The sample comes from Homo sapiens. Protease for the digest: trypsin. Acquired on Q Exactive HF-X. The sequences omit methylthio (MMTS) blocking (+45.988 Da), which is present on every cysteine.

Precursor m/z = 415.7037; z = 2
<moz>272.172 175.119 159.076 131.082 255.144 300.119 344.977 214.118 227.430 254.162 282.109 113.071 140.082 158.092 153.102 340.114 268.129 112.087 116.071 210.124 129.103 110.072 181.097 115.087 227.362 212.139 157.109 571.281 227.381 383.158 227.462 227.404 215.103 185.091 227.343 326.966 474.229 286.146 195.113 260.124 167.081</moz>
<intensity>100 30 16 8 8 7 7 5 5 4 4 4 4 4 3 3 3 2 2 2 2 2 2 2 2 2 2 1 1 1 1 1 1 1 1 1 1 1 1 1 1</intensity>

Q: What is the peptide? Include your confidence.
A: TGTPSDPR [secure]

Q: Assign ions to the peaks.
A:
- 175.119: y1+ +R
- 272.172: y2+ +P
- 474.229: y4+ +SD
- 571.281: y5+ +P
- 286.146: y5++
- 159.076: b2+ +TG
- 260.124: b3+ +T
- 157.109: y1-H2O+
- 158.092: y1-NH3+
- 254.162: y2-H2O+
- 255.144: y2-NH3+
- 131.082: a2+
- 167.081: internal PS-H2O
- 185.091: internal PS
- 282.109: internal PSD-H2O
- 300.119: internal PSD
- 112.087: immonium R-NH3